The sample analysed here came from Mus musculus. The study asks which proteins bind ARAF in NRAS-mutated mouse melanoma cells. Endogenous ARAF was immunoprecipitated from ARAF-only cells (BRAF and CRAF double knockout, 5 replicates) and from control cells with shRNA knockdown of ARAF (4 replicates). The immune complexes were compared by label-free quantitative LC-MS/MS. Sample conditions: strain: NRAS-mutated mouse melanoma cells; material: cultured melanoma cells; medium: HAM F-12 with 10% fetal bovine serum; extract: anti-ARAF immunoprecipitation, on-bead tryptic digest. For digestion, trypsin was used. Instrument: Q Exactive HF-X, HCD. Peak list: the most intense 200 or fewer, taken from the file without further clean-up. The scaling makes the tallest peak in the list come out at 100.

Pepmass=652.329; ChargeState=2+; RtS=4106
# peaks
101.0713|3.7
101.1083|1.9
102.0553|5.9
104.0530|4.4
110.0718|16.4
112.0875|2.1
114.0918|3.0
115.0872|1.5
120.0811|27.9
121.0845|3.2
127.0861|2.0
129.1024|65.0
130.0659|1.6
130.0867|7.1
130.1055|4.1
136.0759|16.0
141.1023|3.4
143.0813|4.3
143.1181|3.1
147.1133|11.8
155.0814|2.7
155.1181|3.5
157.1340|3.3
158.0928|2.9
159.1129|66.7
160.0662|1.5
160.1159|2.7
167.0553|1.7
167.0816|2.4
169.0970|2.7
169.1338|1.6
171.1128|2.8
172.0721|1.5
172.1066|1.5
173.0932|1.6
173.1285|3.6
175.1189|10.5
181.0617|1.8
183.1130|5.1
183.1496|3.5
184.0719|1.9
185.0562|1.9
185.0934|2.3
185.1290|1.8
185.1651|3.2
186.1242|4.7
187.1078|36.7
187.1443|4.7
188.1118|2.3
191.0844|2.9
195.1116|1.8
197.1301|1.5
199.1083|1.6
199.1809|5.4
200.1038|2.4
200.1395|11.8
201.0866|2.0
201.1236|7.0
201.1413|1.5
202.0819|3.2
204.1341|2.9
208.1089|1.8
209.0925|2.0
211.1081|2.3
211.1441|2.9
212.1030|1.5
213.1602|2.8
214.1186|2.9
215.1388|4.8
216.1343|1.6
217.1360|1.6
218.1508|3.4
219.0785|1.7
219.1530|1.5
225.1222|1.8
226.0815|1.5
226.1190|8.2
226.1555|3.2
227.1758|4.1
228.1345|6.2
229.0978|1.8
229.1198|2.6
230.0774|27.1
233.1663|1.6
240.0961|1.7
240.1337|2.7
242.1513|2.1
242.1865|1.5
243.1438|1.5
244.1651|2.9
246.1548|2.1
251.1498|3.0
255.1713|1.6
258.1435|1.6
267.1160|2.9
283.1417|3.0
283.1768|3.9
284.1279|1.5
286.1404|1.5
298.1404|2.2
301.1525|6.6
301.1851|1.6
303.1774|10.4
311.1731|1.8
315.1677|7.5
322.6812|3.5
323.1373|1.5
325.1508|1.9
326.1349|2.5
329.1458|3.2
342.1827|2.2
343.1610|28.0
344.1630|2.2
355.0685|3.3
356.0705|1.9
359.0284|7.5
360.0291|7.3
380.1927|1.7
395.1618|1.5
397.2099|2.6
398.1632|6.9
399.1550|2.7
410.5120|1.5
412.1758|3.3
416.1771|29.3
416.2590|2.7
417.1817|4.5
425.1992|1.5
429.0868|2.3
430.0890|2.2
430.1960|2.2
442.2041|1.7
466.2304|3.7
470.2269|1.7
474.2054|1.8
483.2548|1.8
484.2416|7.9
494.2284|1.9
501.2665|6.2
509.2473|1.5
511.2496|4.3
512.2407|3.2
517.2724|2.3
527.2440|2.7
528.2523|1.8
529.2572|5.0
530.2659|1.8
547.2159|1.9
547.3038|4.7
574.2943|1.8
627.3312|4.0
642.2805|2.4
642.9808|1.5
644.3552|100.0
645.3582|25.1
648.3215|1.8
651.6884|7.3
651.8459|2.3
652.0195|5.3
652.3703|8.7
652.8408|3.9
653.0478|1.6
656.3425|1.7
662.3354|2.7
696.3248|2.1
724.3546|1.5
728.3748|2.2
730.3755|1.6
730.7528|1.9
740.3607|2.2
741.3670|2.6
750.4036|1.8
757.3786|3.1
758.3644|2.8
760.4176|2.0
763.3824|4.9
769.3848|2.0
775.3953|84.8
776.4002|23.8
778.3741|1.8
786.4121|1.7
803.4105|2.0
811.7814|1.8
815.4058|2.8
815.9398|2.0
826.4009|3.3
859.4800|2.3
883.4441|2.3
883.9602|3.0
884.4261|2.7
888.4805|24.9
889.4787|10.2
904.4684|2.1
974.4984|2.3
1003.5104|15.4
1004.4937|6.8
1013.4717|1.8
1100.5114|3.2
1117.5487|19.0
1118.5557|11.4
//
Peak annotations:
- 175.12: y1+ +R
- 246.15: y2+ +A
- 303.18: y3+ +G
- 416.26: y4+ +I
- 547.30: y5+ +M
- 644.36: y6+ +P
- 322.68: y6++
- 775.40: y7+ +M
- 888.48: y8+ +I
- 1003.51: y9+ +D
- 1117.55: y10+ +N
- 187.11: b2+ +SV
- 301.15: b3+ +N
- 416.18: b4+ +D
- 529.26: b5+ +I
- 158.09: y1-NH3+
- 627.33: y6-NH3+
- 758.36: y7-NH3+
- 169.10: b2-H2O+
- 283.14: b3-H2O+
- 284.13: b3-NH3+
- 398.16: b4-H2O+
- 399.16: b4-NH3+
- 511.25: b5-H2O+
- 512.24: b5-NH3+
- 159.11: a2+
- 501.27: a5+
- 143.12: int IG-CO
- 171.11: int IG
- 186.12: int VN-CO
- 201.12: int DI-CO
- 202.08: int ND-CO
- 214.12: int VN
- 229.12: int DI
- 230.08: int ND
- 242.15: int IGA
- 329.15: int VND
- 342.18: int IMP
- 343.16: int NDI
- 474.21: int NDIM
- 104.05: M immonium
- 112.09: R-NH3 immonium
- 160.12: a2+ M+1
- 188.11: b2+ M+1
- 344.16: int NDI M+1
- 417.18: b4+ M+1
- 645.36: y6+ M+1
- 776.40: y7+ M+1
- 889.48: y8+ M+1
- 1118.56: y10+ M+1
Call: SVNDIMPMIGAR
Confidence in the match: 0.99
Modified residues: none | Calculated mass: 1302.6424 Da | Matched intensity: 54% | From protein: PAN2-PAN3 deadenylation complex subunit Pan3 (Pan3, Q640Q5) | Location: 741-752 | Neutral mass: 1302.643 Da | Order not shown by the fragments: S1-V2